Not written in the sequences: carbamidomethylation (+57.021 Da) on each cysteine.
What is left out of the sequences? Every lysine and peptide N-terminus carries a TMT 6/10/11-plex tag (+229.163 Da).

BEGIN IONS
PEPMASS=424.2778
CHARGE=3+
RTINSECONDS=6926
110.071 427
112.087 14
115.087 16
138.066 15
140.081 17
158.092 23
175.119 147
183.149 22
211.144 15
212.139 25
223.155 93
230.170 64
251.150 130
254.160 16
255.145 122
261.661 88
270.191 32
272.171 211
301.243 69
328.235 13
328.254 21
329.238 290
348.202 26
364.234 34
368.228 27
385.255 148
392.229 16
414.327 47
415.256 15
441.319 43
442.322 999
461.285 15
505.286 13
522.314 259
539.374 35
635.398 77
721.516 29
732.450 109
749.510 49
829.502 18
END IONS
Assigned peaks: 175.119 (y1+ +R); 272.171 (y2+ +P); 385.255 (y3+ +L); 522.314 (y4+ +H); 261.661 (y4++); 635.398 (y5+ +L); 732.450 (y6+ +P); 829.502 (y7+ +P); 415.256 (y7++); 329.238 (b1+ +V); 442.322 (b2+ +L); 539.374 (b3+ +P); 749.510 (b5+ +PL); 158.092 (y1-NH3+); 254.160 (y2-H2O+); 255.145 (y2-NH3+); 368.228 (y3-NH3+); 505.286 (y4-NH3+); 301.243 (a1+); 414.327 (a2+); 721.516 (a5+); 183.149 (int(LP-CO)); 211.144 (int(LP)); 223.155 (int(LH-CO)); 251.150 (int(LH)); 348.202 (int(PLH)); 364.234 (int(LHL)); 461.285 (int(PLHL)); 110.071 (H immonium); 112.087 (R-NH3 immonium); 230.170 (tag ion)
ID: VLPPLHLPR
ID confidence: 99%
Elemental formula: C58[13C]4H104N15[15N]O12 | Mass error: -0.7 ppm | Bond coverage: 8 of 8 | Species: Mus musculus

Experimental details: Sample species: Mus musculus. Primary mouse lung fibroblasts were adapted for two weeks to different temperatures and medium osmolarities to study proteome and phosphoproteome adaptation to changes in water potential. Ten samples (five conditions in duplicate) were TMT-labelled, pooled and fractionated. The sample: material: primary lung fibroblasts; tmt channels: control, hypoosmotic, hyperosmotic, low temperature, high temperature (duplicates) mixed in one run. Proteins were digested with trypsin. The fragmentation method was HCD, and the measurements were made on Q Exactive.